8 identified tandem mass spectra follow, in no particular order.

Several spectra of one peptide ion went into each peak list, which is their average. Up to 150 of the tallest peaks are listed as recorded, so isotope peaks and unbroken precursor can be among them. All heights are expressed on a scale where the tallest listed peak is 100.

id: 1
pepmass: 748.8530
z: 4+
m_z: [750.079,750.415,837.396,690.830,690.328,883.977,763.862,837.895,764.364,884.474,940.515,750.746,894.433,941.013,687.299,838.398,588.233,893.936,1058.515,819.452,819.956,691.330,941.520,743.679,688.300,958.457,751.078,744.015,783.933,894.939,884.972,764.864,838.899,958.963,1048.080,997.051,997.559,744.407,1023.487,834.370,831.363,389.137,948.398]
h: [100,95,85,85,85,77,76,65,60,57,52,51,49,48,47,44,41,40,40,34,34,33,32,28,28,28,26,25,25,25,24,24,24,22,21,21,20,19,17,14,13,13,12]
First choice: SWDQAVFNEELFFPSHPGYEGLHASK, fairly high
Labelled peaks: b3 = 389.137, b5 = 588.233, b6 = 687.299, b6 isotope = 688.300, y13^2 = 690.328, y13^2 isotope = 690.830, y13^2 2nd isotope = 691.330, y14^2 = 763.862, y14^2 isotope = 764.364, y14^2 2nd isotope = 764.864, b7 = 834.370, y15^2 = 837.396, y15^2 isotope = 837.895, y15^2 2nd isotope = 838.398, y15^2 3rd isotope = 838.899, y16^2 = 893.936, y16^2 isotope = 894.433, y16^2 2nd isotope = 894.939, b8 = 948.398, y17^2 = 958.457, y17^2 isotope = 958.963, y10 = 1058.515

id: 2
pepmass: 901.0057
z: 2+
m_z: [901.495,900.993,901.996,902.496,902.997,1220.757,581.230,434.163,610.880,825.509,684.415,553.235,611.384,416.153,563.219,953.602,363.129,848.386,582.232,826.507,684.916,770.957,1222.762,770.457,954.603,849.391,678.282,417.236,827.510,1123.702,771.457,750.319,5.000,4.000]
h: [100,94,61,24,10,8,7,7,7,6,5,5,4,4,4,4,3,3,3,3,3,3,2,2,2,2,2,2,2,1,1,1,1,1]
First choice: TC(cam)TAFPAVKPVLVAAGAK, fairly high
Labelled peaks: b3 = 363.129, b4-18 = 416.153, y5 = 417.236, b4 = 434.163, a5 = 553.235, b5-18 = 563.219, b5 = 581.230, b5 isotope = 582.232, y13^2 = 610.880, y13^2 isotope = 611.384, b6 = 678.282, y14^2 = 684.415, y14^2 isotope = 684.916, y16^2 = 770.457, y16^2 isotope = 770.957, y16^2 2nd isotope = 771.457, y9 = 825.509, y9 isotope = 826.507, y9 2nd isotope = 827.510, b8 = 848.386, b8 isotope = 849.391, prec^2 = 900.993, prec^2 isotope = 901.495, prec^2 2nd isotope = 901.996, prec^2 3rd isotope = 902.496, y10 = 953.602, y10 isotope = 954.603, y12 = 1123.702, y13 = 1220.757

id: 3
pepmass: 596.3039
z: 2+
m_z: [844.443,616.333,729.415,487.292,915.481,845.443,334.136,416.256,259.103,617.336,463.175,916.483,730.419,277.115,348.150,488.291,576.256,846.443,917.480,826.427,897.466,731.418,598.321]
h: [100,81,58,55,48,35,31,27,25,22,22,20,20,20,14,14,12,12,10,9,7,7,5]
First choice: (ac)-SFADLEAGALR, high
Labelled peaks: b2-18 = 259.103, b2 = 277.115, int. FAD = 334.136, b3 = 348.150, y4 = 416.256, b4 = 463.175, y5 = 487.292, y5 isotope = 488.291, b5 = 576.256, y6-18 = 598.321, y6 = 616.333, y6 isotope = 617.336, y7 = 729.415, y7 isotope = 730.419, y7 2nd isotope = 731.418, y8-18 = 826.427, y8 = 844.443, y8 isotope = 845.443, y8 2nd isotope = 846.443, y9-18 = 897.466, y9 = 915.481, y9 isotope = 916.483, y9 2nd isotope = 917.480

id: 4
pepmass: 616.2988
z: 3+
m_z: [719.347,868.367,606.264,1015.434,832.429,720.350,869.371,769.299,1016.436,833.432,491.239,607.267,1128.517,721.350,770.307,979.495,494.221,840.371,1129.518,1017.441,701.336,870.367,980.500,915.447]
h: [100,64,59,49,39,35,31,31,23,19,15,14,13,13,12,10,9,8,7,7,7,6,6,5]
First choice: SSLNHDDVFILDTENK, fairly high
Labelled peaks: y4 = 491.239, y5 = 606.264, y5 isotope = 607.267, y6-18 = 701.336, y6 = 719.347, y6 isotope = 720.350, y6 2nd isotope = 721.350, b7 = 769.299, b7 isotope = 770.307, y7 = 832.429, y7 isotope = 833.432, a8 = 840.371, b8 = 868.367, b8 isotope = 869.371, b8 2nd isotope = 870.367, y8 = 979.495, y8 isotope = 980.500, b9 = 1015.434, b9 isotope = 1016.436, b9 2nd isotope = 1017.441, b10 = 1128.517, b10 isotope = 1129.518

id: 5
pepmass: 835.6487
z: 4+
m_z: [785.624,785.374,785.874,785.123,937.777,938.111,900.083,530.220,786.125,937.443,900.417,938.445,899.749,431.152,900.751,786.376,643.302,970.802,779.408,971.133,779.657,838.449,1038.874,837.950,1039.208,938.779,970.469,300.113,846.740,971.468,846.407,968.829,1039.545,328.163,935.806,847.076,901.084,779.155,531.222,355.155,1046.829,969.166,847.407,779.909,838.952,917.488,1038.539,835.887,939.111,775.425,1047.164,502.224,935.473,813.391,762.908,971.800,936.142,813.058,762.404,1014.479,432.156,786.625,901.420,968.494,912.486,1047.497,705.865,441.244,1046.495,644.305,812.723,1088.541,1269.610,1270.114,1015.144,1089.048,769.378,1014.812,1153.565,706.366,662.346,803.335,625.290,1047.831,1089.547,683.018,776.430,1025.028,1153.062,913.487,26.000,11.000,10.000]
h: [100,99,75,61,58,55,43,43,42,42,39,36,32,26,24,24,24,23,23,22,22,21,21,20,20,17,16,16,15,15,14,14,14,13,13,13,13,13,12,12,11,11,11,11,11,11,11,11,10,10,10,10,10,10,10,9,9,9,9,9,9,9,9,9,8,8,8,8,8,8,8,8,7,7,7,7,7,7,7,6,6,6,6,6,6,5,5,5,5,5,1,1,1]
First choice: SDPMVLC(cam)TMEESGEHIIAGAGELHLEIC(cam)LK, high
Labelled peaks: b3 = 300.113, int. PMV = 328.163, b4 = 431.152, b4 isotope = 432.156, int. PMVL = 441.244, a5 = 502.224, b5 = 530.220, b5 isotope = 531.222, b6-18 = 625.290, b6 = 643.302, b6 isotope = 644.305, y5 = 662.346, y19^3 = 683.018, y13^2 = 705.865, y13^2 isotope = 706.366, y14^2 = 762.404, y14^2 isotope = 762.908, y6 = 775.425, y6 isotope = 776.430, y28^4 = 785.123, y28^4 isotope = 785.374, y28^4 2nd isotope = 785.624, y28^4 3rd isotope = 785.874, b7 = 803.335, y22^3 = 812.723, y22^3 isotope = 813.058, y22^3 2nd isotope = 813.391, y23^3 = 846.407, y23^3 isotope = 846.740, y23^3 2nd isotope = 847.076, y23^3 3rd isotope = 847.407, y24^3 = 899.749, y24^3 isotope = 900.083, y24^3 2nd isotope = 900.417, y24^3 3rd isotope = 900.751, y7 = 912.486, y7 isotope = 913.487, y25^3 = 937.443, y25^3 isotope = 937.777, y25^3 2nd isotope = 938.111, y25^3 3rd isotope = 938.445, y26^3 = 970.469, y26^3 isotope = 970.802, y26^3 2nd isotope = 971.133, y26^3 3rd isotope = 971.468, y28^3 = 1046.495, y28^3 isotope = 1046.829, y28^3 2nd isotope = 1047.164, y28^3 3rd isotope = 1047.497, y20^2 = 1088.541, y20^2 isotope = 1089.048, y20^2 2nd isotope = 1089.547, y21^2 = 1153.062, y21^2 isotope = 1153.565

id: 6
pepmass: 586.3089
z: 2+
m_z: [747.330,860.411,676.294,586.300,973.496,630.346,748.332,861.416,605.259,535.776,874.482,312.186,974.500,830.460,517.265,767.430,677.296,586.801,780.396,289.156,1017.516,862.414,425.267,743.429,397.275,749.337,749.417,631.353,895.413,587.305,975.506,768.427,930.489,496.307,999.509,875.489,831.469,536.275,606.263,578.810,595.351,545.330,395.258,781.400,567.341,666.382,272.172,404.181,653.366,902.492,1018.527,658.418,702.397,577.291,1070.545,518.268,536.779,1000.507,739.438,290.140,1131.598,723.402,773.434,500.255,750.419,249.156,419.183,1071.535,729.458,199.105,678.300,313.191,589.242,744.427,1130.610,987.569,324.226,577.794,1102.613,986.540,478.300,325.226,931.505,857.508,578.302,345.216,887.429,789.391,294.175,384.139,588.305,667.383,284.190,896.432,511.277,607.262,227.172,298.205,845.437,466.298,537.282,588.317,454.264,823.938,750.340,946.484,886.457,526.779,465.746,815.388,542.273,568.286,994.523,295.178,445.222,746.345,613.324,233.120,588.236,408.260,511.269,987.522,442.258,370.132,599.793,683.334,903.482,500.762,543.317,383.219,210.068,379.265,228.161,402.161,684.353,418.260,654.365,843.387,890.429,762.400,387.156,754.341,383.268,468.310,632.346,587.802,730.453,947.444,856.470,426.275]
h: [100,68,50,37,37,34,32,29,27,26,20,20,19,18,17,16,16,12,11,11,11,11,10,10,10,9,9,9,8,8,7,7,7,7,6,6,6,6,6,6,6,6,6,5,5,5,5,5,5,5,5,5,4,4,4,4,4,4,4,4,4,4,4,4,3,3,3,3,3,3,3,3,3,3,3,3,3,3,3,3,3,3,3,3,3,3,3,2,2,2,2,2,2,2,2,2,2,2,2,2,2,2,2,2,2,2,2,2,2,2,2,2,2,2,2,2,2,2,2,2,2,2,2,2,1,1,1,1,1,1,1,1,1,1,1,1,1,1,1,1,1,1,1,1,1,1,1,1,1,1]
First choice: TPLLAAWEDR, high
Labelled peaks: b2 = 199.105, int. LL = 227.172, a3 = 284.190, y2 = 290.140, b3-18 = 294.175, int. LLA = 298.205, b3 = 312.186, b3 isotope = 313.191, int. PLL = 324.226, int. AWE = 387.156, int. PLLA = 395.258, a4 = 397.275, y3 = 419.183, b4 = 425.267, b4 isotope = 426.275, int. PLLAA = 466.298, a5 = 468.310, b5-18 = 478.300, b5 = 496.307, y9^2 = 535.776, y9^2 isotope = 536.275, y9^2 2nd isotope = 536.779, y9^2 3rd isotope = 537.282, b6 = 567.341, prec-18^2 = 577.291, prec-18^2 isotope = 577.794, prec-18^2 2nd isotope = 578.302, prec^2 = 586.300, prec^2 isotope = 586.801, prec^2 2nd isotope = 587.305, prec^2 3rd isotope = 587.802, y4-17 = 588.236, y4 = 605.259, y4 isotope = 606.263, y4 2nd isotope = 607.262, y5 = 676.294, y5 isotope = 677.296, y5 2nd isotope = 678.300, y6 = 747.330, y6 isotope = 748.332, y6 2nd isotope = 749.337, y6 3rd isotope = 750.340, y7-17 = 843.387, y7 = 860.411, y7 isotope = 861.416, y7 2nd isotope = 862.414, y8 = 973.496, y8 isotope = 974.500, y8 2nd isotope = 975.506, y9 = 1070.545, y9 isotope = 1071.535

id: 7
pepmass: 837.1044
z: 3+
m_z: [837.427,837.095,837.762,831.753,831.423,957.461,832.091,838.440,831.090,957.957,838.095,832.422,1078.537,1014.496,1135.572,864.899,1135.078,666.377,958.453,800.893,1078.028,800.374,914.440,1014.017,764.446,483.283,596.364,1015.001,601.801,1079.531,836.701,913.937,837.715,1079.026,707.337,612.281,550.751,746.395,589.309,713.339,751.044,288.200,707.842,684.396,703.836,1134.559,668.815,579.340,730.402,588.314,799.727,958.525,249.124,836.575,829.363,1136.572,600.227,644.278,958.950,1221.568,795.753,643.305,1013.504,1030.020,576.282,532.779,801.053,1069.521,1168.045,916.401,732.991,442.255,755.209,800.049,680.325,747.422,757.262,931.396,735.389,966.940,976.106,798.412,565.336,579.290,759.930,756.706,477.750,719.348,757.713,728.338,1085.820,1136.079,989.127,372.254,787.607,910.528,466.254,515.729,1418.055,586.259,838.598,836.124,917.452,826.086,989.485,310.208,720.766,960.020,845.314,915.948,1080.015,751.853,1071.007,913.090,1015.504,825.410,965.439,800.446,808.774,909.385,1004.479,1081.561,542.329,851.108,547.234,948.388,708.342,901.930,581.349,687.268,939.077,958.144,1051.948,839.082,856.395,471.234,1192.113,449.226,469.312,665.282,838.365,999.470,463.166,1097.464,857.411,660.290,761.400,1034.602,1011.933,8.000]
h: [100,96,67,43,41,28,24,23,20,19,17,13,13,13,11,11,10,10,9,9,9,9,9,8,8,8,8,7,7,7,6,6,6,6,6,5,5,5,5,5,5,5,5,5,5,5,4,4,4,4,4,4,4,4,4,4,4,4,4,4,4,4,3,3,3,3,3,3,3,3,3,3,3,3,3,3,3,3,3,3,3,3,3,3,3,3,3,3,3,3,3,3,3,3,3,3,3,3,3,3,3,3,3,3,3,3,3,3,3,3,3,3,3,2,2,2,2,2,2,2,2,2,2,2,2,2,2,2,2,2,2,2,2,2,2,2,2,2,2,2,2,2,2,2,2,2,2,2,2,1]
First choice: QIIQLSVQWPDTVFHEHLYR, fairly high
Labelled peaks: int. IQLS = 442.255, b4-17 = 466.254, b4 = 483.283, b5-17 = 579.340, y4 = 588.314, b5 = 596.364, b6-17 = 666.377, y11^2 = 707.337, y11^2 isotope = 707.842, y11^2 2nd isotope = 708.342, y18^3 = 756.706, b7-18 = 764.446, y12^2 = 800.374, prec-18^3 = 831.090, prec-17^3 = 831.423, prec-17^3 isotope = 831.753, prec-17^3 2nd isotope = 832.091, prec-17^3 3rd isotope = 832.422, prec^3 = 837.095, prec^3 isotope = 837.427, prec^3 2nd isotope = 837.762, prec^3 3rd isotope = 838.095, b8 = 910.528, y14^2 = 913.937, y14^2 isotope = 914.440, y15^2 = 957.461, y15^2 isotope = 957.957, y15^2 2nd isotope = 958.453, y15^2 3rd isotope = 958.950, b17^2 = 1030.020, y17-17^2 = 1069.521, y17^2 = 1078.028, y17^2 isotope = 1078.537, y17^2 2nd isotope = 1079.026, y17^2 3rd isotope = 1079.531, y18^2 = 1134.559, y18^2 isotope = 1135.078, y18^2 2nd isotope = 1135.572, y18^2 3rd isotope = 1136.079

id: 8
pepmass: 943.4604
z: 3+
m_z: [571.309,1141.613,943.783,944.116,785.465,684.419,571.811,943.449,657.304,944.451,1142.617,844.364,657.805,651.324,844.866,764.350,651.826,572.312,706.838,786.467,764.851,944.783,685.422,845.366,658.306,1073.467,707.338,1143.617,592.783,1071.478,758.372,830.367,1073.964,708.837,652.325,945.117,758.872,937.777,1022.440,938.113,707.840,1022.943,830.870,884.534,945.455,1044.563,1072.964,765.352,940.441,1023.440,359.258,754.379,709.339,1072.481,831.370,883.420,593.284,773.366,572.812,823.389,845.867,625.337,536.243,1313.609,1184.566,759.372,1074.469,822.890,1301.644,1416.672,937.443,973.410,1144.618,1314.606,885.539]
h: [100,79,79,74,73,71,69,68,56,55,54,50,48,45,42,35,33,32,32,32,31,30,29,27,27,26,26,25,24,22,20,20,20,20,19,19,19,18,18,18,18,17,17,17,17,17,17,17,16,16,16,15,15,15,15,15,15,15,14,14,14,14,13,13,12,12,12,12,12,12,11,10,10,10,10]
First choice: QHFVLEEGMLEVDC(cam)PC(cam)VTPEVVLK, high
Labelled peaks: y3 = 359.258, b9^2 = 536.243, y10^2 = 571.309, y10^2 isotope = 571.811, y10^2 2nd isotope = 572.312, y10^2 3rd isotope = 572.812, b10^2 = 592.783, b10^2 isotope = 593.284, b5 = 625.337, y11^2 = 651.324, y11^2 isotope = 651.826, y11^2 2nd isotope = 652.325, b11^2 = 657.304, b11^2 isotope = 657.805, b11^2 2nd isotope = 658.306, y6 = 684.419, y6 isotope = 685.422, b12^2 = 706.838, b12^2 isotope = 707.338, b12^2 2nd isotope = 707.840, y12^2 = 708.837, y12^2 isotope = 709.339, b6 = 754.379, y13^2 = 758.372, y13^2 isotope = 758.872, y13^2 2nd isotope = 759.372, b13^2 = 764.350, b13^2 isotope = 764.851, b13^2 2nd isotope = 765.352, y7 = 785.465, y7 isotope = 786.467, y14^2 = 822.890, y14^2 isotope = 823.389, b14^2 = 844.364, b14^2 isotope = 844.866, b14^2 2nd isotope = 845.366, b14^2 3rd isotope = 845.867, b7 = 883.420, y8 = 884.534, y8 isotope = 885.539, prec-18^3 = 937.443, prec-18^3 isotope = 937.777, prec-18^3 2nd isotope = 938.113, b8 = 940.441, prec^3 = 943.449, prec^3 isotope = 943.783, prec^3 2nd isotope = 944.116, prec^3 3rd isotope = 944.451, b17^2 = 1022.440, b17^2 isotope = 1022.943, b17^2 2nd isotope = 1023.440, y9 = 1044.563, b9 = 1071.478, b9 isotope = 1072.481, b18^2 = 1072.964, b18^2 isotope = 1073.467, b18^2 2nd isotope = 1073.964, b18^2 3rd isotope = 1074.469, y10 = 1141.613, y10 isotope = 1142.617, y10 2nd isotope = 1143.617, y10 3rd isotope = 1144.618, b10 = 1184.566, y11 = 1301.644, b11 = 1313.609, b11 isotope = 1314.606, y12 = 1416.672

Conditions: The sample under study is from Zea mays. Fragmentation = CID.